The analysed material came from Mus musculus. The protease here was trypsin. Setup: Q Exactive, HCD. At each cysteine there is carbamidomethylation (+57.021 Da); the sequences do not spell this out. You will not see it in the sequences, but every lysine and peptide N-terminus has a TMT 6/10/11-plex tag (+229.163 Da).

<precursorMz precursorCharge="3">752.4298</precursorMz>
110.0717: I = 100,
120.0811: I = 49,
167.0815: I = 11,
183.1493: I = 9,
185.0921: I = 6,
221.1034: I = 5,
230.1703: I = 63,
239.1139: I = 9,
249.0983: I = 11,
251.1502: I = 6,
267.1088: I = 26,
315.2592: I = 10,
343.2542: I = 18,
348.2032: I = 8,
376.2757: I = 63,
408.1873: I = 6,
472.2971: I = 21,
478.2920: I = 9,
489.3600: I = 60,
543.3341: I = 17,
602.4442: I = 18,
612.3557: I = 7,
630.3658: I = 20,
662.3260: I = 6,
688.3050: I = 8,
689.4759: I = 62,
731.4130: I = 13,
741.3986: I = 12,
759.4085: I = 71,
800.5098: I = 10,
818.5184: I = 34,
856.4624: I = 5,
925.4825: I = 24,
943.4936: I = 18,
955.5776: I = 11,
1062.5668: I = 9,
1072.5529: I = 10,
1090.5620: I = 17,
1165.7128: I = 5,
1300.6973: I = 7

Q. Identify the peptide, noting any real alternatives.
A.
1. IEASEPSFPLHESILK, firm, 99%

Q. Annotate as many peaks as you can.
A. {"y1": 376.28, "y2": 489.36, "y3": 602.44, "y4": 689.48, "y5": 818.52, "y6": 955.58, "y6^2": 478.29, "y8": 1165.71, "b1": 343.25, "b2": 472.30, "b3": 543.33, "b4": 630.37, "b5": 759.41, "b6": 856.46, "b7": 943.49, "b8": 1090.56, "b10": 1300.70, "y5-H2O": 800.51, "b4-H2O": 612.36, "b5-H2O": 741.40, "b7-H2O": 925.48, "b8-H2O": 1072.55, "a1": 315.26, "a5": 731.41, "a8": 1062.57, "int PS-H2O": 167.08, "int PS": 185.09, "int HE-CO": 239.11, "int HE-H2O": 249.10, "int LH": 251.15, "int HE": 267.11, "int PLH": 348.20, "imm. H": 110.07, "imm. F": 120.08, "whole tag": 230.17}